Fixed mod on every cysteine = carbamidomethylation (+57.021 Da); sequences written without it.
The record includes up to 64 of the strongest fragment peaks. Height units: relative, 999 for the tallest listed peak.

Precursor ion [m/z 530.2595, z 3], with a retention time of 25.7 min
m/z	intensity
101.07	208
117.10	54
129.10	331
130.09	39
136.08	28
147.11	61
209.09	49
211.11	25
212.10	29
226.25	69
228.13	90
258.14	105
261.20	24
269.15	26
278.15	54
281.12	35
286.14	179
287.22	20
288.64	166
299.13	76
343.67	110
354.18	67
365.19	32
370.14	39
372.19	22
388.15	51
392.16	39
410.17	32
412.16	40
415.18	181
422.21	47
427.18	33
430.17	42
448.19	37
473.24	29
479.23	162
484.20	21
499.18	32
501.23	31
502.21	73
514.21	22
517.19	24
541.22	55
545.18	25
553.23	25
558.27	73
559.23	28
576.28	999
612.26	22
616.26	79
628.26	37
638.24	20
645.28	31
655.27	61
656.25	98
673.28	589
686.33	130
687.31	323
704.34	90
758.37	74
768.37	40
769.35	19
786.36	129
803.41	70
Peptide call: (carb)-LEESGGGLVQPGGSMK 90%
Chemical formula: C65H109N19O25S
Calculated monoisotopic mass: 1587.7563 Da
Mass error: +0.3 ppm
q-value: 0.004
Measured neutral mass: 1587.757 Da
Assignments: {"immonium Q": 101.07, "a1": 129.10, "y1-17": 130.09, "y1": 147.11, "internal PGG": 212.10, "internal VQ": 228.13, "a2": 258.14, "y2": 278.15, "b2": 286.14, "y6^2": 288.64, "internal PGGS": 299.13, "y7-18^2": 343.67, "y3": 365.19, "b3": 415.18, "y4": 422.21, "internal PGGSM": 430.17, "y5": 479.23, "b4-18": 484.20, "b4": 502.21, "b5-18": 541.22, "y6-18": 558.27, "y6": 576.28, "b6": 616.26, "a7": 645.28, "b7-18": 655.27, "b7": 673.28, "y7-18": 686.33, "y7-17": 687.31, "y7": 704.34, "a8": 758.37, "b8": 786.36, "y8": 803.41}

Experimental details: Origin (species): Homo sapiens. Protease for the digest: trypsin. Peptides were fragmented with HCD and the spectra were recorded on Orbitrap Exploris 480.